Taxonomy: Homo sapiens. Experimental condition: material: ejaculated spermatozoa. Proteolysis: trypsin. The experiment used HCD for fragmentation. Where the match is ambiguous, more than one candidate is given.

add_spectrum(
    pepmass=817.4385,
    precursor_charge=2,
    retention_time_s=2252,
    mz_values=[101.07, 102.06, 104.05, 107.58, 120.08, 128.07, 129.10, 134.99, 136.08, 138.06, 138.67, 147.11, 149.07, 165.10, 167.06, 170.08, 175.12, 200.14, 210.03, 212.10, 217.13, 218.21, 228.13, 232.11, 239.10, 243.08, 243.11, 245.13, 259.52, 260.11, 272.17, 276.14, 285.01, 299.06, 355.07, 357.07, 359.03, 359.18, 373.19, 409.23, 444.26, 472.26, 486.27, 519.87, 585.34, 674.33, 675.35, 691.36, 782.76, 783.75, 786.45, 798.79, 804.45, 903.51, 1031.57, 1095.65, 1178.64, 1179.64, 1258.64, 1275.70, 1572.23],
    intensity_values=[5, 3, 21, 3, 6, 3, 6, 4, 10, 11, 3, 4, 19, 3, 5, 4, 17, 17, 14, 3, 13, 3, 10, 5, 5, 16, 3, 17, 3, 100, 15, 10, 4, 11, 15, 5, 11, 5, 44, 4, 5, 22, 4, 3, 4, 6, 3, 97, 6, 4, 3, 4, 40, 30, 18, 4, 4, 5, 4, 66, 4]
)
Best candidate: MQVPFQVLPGQHPR (99%)
Modified residues: none | Calculated mass: 1632.8559 Da | Mass error: +4.0 ppm | Bond coverage: 10 of 13 | Protein's organism: Homo sapiens | Neutral mass: 1632.862 Da | Order not shown by the fragments: M1-Q2, P9-Q11
Fragment matches: 175.12 y1 | 272.17 y2 | 409.23 y3 | 691.36 y6 | 804.45 y7 | 903.51 y8 | 1031.57 y9 | 1178.64 y10 | 1275.70 y11 | 260.11 b2 | 359.18 b3 | 674.33 y6-NH3 | 243.08 b2-NH3 | 232.11 a2 | 200.14 internal QV-CO | 217.13 internal PF-CO | 228.13 internal QV | 245.13 internal PF | 276.14 internal FQ | 373.19 internal PFQ | 472.26 internal QVPF | 585.34 internal PFQVL | 101.07 imm. Q | 104.05 imm. M | 120.08 imm. F | 1179.64 y10 isotope